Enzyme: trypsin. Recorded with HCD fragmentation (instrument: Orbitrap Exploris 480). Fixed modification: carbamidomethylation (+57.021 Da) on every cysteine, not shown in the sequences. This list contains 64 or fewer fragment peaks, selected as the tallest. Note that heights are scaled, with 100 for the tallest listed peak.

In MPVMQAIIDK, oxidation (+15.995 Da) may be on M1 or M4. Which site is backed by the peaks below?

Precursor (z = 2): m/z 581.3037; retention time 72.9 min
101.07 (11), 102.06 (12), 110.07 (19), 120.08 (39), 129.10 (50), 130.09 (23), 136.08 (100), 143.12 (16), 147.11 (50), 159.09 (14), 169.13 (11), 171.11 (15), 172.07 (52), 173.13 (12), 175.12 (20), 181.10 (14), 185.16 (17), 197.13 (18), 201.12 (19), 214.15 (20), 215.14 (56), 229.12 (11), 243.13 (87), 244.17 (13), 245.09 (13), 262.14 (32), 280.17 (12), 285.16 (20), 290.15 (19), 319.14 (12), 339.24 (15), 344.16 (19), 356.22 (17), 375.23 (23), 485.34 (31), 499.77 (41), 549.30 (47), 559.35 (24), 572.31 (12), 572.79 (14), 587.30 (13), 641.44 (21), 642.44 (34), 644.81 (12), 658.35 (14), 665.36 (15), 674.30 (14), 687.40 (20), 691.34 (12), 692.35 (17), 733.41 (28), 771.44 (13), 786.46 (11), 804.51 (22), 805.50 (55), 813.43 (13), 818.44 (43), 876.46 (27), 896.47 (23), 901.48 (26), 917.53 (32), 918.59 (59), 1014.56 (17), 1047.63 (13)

M1, not M4, is consistent with b3 at 344.16, y7 at 818.44 and y9 at 1014.56. M1 is the site: M(+15.99)PVMQAIIDK.

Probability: 0.99
Fragment matches: Q immonium 101.07; y1-H2O 129.10; y1-NH3 130.09; y1 147.11; b2-CH4SO 181.10; b2 245.09; y2 262.14; b3-CH4SO 280.17; b3 344.16; y3 375.23; p-CH4SO(2+) 549.30; y5 559.35; p-NH3(2+) 572.79; b6 674.30; y6 687.40; y7 818.44; y9 1014.56